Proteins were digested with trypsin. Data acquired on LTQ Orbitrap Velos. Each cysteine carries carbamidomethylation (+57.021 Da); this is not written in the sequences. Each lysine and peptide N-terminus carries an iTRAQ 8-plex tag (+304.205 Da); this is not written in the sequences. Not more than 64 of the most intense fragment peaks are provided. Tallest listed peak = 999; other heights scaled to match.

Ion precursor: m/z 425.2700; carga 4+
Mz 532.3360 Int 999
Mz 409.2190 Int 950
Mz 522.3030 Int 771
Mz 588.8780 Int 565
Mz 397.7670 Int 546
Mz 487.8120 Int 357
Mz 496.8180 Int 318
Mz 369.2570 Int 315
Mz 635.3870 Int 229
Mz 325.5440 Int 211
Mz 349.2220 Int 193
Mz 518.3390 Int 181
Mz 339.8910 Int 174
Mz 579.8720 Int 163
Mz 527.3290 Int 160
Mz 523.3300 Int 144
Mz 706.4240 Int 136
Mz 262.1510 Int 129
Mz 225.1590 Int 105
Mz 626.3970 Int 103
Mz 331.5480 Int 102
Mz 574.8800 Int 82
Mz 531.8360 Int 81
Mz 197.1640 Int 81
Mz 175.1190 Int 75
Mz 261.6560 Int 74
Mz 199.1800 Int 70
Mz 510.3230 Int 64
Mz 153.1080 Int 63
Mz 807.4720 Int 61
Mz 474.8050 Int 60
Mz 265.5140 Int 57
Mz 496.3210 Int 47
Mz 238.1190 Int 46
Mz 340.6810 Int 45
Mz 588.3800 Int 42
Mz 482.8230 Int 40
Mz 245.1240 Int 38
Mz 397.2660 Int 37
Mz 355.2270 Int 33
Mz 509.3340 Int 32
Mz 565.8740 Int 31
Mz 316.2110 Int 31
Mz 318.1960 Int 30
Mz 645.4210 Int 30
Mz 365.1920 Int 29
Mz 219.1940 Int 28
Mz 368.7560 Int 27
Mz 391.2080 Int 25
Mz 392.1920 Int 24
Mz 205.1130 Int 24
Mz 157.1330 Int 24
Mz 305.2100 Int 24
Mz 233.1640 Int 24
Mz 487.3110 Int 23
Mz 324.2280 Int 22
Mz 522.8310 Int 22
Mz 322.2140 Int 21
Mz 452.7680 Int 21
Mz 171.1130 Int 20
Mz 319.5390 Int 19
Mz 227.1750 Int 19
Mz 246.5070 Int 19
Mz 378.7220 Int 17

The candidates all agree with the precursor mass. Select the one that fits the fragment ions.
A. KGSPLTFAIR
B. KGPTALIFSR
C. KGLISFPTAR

Which one? B, KGPTALIFSR. The b and y ions that match come to 4 for A, 17 for B and 4 for C.

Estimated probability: 0.99
Peaks accounted for:
- 175.1190: y1
- 262.1510: y2
- 409.2190: y3
- 205.1130: y3++
- 522.3030: y4
- 261.6560: y4++
- 635.3870: y5
- 318.1960: y5++
- 706.4240: y6
- 807.4720: y7
- 452.7680: y8++
- 369.2570: b1++
- 397.7670: b2++
- 496.8180: b4++
- 532.3360: b5++
- 588.8780: b6++
- 645.4210: b7++
- 245.1240: y2-NH3
- 391.2080: y3-H2O
- 392.1920: y3-NH3
- 487.8120: b4-H2O++
- 523.3300: b5-H2O++
- 579.8720: b6-H2O++
- 199.1800: internal LI-CO
- 227.1750: internal LI
- 305.2100: whole tag